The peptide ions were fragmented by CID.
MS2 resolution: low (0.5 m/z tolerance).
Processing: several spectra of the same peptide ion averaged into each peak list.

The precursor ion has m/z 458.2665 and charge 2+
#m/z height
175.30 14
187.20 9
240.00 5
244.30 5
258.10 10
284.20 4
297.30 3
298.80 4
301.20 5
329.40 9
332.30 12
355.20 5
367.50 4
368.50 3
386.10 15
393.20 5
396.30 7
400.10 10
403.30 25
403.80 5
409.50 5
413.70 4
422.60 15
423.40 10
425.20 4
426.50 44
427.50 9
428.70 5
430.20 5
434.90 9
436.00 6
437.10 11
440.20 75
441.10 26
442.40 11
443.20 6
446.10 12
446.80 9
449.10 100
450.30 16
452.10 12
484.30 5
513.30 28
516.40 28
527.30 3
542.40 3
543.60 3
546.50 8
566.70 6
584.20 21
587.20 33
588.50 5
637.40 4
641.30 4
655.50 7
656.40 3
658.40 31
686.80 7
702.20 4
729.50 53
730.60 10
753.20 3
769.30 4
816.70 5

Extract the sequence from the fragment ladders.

Precursor m/z 458.2665 at 2+ works out to 914.518 Da neutral mass.

From a start of water plus a proton (19.018), the y ions read from the C-terminal end:
y? 332.30: +313.28 = a gap, left open
y? 403.30: +71.00 = A
y? 516.40: +113.10 = L/I
y? 587.20: +70.80 = A
y? 658.40: +71.20 = A
y? 729.50: +71.10 = A
Last y -> MH+ (whole peptide): 186.03 = tentatively W, or A + D, or E + G, or S + V, order unknown

Stepping through the b ions from the N-terminus, beginning from a proton (1.007):
b? 187.20: +186.19 = tentatively W, or A + D, or E + G, or S + V, order unknown
b? 258.10: +70.90 = A
b? 400.10: +142.00 = possibly A + A
b? 513.30: +113.20 = L/I
b? 584.20: +70.90 = A
b? 655.50: +71.30 = A
b? 769.30: +113.80 = N
Subtract the last b ion from the whole peptide (MH+, less water): 128.22 = K/Q

Reading, N- to C-terminus: (186.19 Da)AAALAAN(K/Q) (unresolved stretches are given as masses). Leu and Ile weigh the same, so both are written L.

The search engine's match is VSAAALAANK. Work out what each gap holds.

VS weighs 186.100, for the gap of 186.19.
The peptide's calculated mass is 914.519 Da.

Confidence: 0.99
Annotation: b2 at 187.20, b3-H2O at 240.00, b3 at 258.10, a4 at 301.20, y3 at 332.30, b5 at 400.10, y4 at 403.30, precursor-H2O^2 at 449.10, b6 at 513.30, y5 at 516.40, b7 at 584.20, y6 at 587.20, b8-H2O at 637.40, y7-NH3 at 641.30, b8 at 655.50, b8 M+1 at 656.40, y7 at 658.40, y8 at 729.50, y8 M+1 at 730.60, b9 at 769.30